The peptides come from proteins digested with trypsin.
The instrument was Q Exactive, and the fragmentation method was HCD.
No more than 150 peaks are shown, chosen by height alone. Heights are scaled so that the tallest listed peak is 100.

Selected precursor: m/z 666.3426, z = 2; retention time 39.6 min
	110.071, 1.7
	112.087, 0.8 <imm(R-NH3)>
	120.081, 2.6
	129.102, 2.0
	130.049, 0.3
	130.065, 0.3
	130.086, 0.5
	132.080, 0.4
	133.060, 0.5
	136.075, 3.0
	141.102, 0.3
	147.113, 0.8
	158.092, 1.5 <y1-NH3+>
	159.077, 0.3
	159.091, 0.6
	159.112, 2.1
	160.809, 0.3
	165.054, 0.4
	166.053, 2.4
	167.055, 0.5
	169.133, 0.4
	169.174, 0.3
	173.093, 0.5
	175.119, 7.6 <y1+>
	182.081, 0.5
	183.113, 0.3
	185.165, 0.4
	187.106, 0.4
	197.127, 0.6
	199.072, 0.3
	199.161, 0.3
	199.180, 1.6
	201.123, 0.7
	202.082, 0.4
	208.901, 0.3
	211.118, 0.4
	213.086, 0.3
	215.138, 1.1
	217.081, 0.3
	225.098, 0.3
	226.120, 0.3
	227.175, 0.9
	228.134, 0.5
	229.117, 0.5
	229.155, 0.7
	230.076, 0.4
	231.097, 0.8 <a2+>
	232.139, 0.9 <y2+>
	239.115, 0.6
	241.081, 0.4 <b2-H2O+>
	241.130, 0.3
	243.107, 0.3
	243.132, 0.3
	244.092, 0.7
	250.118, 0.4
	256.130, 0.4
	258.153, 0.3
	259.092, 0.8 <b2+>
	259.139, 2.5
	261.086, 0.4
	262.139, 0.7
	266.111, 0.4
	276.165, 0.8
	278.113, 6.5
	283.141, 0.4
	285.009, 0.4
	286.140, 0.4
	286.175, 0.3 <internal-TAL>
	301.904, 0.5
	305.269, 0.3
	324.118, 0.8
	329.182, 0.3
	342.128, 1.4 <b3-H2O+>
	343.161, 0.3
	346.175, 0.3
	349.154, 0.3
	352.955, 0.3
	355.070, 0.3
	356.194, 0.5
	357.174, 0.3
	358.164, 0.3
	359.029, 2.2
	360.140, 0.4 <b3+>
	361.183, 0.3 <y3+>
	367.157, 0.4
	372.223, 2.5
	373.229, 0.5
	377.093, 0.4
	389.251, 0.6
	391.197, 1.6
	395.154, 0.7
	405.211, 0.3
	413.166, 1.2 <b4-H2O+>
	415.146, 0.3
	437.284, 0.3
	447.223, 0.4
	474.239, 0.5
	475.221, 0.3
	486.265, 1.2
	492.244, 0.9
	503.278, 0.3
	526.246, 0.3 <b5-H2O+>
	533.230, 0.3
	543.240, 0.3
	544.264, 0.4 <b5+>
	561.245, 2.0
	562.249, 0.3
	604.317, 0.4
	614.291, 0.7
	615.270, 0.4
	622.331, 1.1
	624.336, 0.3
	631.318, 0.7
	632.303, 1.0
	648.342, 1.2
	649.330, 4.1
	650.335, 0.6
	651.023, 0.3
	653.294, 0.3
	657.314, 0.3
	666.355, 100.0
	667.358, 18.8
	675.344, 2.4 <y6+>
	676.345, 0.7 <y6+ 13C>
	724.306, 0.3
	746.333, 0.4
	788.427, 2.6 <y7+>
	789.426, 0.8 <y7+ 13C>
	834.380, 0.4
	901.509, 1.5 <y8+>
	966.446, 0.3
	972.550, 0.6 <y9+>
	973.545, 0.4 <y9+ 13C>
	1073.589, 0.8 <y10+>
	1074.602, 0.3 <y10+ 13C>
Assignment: EETALINSLEGR 0.99
Modifications: none
Theoretical neutral mass: 1330.6729 Da
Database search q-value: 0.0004
Observed mass: 1330.671 Da